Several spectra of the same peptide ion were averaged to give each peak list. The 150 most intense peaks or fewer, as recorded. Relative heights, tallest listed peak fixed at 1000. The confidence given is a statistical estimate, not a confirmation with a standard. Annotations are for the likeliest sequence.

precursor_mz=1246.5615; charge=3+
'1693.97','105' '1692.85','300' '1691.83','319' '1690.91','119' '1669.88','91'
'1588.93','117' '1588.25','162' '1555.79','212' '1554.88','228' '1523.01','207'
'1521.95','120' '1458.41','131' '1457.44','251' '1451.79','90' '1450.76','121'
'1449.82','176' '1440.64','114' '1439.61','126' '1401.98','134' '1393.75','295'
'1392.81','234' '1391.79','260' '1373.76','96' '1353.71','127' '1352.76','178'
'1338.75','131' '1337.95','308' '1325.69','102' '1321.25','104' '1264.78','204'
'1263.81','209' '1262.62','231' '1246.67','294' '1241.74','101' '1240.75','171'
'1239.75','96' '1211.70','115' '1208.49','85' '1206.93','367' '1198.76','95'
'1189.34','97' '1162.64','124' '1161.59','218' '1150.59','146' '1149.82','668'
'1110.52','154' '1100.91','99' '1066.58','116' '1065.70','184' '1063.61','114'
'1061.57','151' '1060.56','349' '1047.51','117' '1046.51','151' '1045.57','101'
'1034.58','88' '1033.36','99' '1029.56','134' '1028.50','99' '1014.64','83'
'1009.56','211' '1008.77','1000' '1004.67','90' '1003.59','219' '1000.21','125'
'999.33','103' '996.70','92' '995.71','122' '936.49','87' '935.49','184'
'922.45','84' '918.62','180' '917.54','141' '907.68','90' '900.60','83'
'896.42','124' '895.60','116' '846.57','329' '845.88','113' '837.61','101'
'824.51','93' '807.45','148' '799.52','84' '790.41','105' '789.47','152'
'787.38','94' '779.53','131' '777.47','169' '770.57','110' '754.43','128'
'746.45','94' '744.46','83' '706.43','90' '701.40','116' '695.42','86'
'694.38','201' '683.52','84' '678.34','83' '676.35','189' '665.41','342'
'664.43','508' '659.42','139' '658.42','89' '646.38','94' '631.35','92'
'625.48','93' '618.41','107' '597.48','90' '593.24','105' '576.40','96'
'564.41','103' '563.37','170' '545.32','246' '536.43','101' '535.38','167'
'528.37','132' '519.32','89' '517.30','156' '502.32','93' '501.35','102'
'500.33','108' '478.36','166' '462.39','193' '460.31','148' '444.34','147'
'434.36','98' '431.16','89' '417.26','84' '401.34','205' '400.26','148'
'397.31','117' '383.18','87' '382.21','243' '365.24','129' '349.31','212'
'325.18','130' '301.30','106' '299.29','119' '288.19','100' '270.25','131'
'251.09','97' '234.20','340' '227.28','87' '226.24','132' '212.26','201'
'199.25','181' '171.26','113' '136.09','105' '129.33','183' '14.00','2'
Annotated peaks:
ion	m/z
y2 +SK	234.20
y3 +D	349.31
y4 +E	478.36
y5 +W	664.43
y6 +I	777.47
y8 +PE	1003.59
y9 +G	1060.56
y10 +T	1161.59
y11 +T	1262.62
y12 +E	1391.79
y13 +Y	1554.88
y14 +H	1691.83
y14(2+)	846.57
y17(2+) +PQV	1008.77
y18(2+) +N	1065.70
y20(2+) +PA	1149.82
y21(2+) +N[Deamidated]	1206.93
y23(2+) +FD	1337.95
y26(2+) +LQQ	1523.01
y27(2+) +M	1588.25
y28(2+) +Y	1669.88
b2 +TP	199.25
b4 +NS	400.26
b5 +Y	563.37
b6 +M	694.38
b7 +L	807.45
b8 +Q	935.49
b9 +Q	1063.61
b11 +FD	1325.69
y4-18	460.31
y5-18	646.38
b4-18	382.21
b5-18	545.32
b6-18	676.35
b7-18	789.47
b8-18	917.54
b9-18	1045.57
b9-17	1046.51
a5	535.38
immonium Y	136.09
b4-18 M+1	383.18
b6 M+1	695.42
b8 M+1	936.49
y8 M+1	1004.67
b9-17 M+1	1047.51
y9 M+1	1061.57
y10 M+1	1162.64
y11 M+1	1263.81
y12 M+1	1392.81
y13 M+1	1555.79
y14 M+1	1692.85
Suggested sequence: TPNSYMLQQFDN[Deamidated]PANPQVHYETTGPEIWEDSK, 50%; else TPNSYMLQQFDNPAN[Deamidated]PQVHYETTGPEIWEDSK, 25%; else TPNSYMLQQFDNPANPQ[Deamidated]VHYETTGPEIWEDSK, 15%; else TPNSYMLQQ[Deamidated]FDNPANPQVHYETTGPEIWEDSK, 10%
The doubt is over which residue is modified.

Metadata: Sample source (organism): Zea mays. Peptides were fragmented with HCD. Low-resolution MS/MS; allow 0.5 m/z on fragment masses.